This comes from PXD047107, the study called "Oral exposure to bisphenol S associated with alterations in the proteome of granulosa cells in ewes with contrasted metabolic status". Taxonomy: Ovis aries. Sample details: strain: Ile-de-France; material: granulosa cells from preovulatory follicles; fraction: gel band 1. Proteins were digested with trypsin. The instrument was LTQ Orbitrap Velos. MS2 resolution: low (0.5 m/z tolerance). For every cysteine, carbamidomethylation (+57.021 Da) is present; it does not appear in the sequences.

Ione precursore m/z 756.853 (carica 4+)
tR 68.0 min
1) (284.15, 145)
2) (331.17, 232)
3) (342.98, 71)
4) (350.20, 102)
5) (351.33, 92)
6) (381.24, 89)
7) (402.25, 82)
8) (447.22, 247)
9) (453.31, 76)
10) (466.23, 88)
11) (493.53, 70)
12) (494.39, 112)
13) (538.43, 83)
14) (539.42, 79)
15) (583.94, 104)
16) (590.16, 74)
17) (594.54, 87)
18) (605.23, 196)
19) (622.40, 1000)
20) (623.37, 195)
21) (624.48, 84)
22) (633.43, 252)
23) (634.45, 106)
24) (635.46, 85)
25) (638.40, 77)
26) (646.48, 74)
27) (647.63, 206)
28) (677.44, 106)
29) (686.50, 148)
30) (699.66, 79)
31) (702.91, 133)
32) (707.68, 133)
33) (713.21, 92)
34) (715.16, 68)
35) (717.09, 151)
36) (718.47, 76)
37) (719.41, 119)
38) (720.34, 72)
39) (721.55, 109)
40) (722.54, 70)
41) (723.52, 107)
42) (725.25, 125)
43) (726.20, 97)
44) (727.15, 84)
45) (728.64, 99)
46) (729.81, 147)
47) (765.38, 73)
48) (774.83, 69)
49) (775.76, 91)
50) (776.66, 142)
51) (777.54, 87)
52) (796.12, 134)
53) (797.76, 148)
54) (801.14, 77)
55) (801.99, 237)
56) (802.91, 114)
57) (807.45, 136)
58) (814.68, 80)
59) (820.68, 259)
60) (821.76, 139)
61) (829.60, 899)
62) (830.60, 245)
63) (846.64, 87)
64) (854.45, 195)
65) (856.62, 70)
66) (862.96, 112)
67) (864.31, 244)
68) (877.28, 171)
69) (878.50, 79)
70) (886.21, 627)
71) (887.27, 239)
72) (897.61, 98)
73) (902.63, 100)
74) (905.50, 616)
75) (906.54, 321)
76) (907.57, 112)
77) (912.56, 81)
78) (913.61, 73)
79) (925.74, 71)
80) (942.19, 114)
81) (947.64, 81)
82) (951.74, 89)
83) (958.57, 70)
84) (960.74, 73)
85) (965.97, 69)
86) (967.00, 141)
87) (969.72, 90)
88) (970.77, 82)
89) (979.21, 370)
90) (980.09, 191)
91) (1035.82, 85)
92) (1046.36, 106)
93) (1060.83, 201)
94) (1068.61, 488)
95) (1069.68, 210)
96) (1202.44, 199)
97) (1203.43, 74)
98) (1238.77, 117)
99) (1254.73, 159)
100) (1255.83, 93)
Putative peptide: KYCGIPGEYWLGNDKISQLTNM(+15.99)GPTK with a calcium ion in place of two protons (+37.947 Da); the site is not settled (90%)
Fragment ions: 622.40 b5, 829.60 y15²⁺, 886.21 y16²⁺, 905.50 b8, 1068.61 b9, 979.21 y17²⁺, 906.54 b8+i, 1069.68 b9+i, 1060.83 y18²⁺, 623.37 b5+i, 1254.73 b10, 967.00 b16²⁺, 719.41 b6, 1238.77 b21²⁺, 1255.83 b10+i, 846.64 b14²⁺, 402.25 y4, 801.14 y14²⁺, 453.31 b8²⁺, 720.34 b6+i